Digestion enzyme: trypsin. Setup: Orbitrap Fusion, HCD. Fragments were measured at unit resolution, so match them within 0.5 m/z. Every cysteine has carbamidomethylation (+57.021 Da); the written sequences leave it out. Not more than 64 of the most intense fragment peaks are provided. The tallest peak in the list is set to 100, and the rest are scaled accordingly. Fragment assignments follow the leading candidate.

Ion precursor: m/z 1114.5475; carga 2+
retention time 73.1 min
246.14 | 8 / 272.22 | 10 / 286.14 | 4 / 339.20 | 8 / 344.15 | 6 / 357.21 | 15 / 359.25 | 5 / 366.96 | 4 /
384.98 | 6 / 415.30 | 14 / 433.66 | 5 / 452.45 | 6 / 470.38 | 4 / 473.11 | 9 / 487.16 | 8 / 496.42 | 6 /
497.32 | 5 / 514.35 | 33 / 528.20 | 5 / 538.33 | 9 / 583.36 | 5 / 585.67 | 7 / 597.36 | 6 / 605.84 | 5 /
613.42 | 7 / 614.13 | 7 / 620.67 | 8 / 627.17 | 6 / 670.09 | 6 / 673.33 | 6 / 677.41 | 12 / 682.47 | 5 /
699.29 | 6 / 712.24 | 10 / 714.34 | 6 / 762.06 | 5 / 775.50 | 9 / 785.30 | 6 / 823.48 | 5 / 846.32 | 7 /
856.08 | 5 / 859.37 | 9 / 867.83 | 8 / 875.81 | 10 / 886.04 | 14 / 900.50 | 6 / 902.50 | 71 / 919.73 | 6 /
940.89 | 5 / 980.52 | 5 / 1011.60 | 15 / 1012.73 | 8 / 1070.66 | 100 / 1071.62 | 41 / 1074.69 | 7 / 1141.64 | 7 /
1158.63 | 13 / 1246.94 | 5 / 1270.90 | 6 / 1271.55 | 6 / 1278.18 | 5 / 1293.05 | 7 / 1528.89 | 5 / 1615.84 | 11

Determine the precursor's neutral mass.
That works out to 2227.080 Da: (m/z − 1.00728) × 2.

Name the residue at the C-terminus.
Alanine, symbol A.

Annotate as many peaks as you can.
{"y11": 1070.66, "y9": 902.50, "y11 isotope": 1071.62, "b5": 514.35, "a4": 357.21, "b10-H2O": 1011.60, "b11": 1158.63, "y6": 677.41, "y16": 1615.84, "b3": 272.22, "b10-H2O isotope": 1012.73, "y2": 246.14, "b6": 613.42, "b5-H2O": 496.42, "b7-H2O": 682.47, "y3": 359.25, "y15": 1528.89}

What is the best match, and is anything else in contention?
1. VDGIEVSEEAEPAPGAGFNIRA 99%

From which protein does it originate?
acylphosphatase (acyP, A0A2N9APY7), residues 73 to 94 (other genes whose proteins hold it: 1).

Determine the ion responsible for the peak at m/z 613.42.
At m/z 613.42 the ion is b6, which denotes the first 6 residues (VDGIEV), charge 1+.

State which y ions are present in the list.
y2, y3, y6, y9, y11, y15 and y16.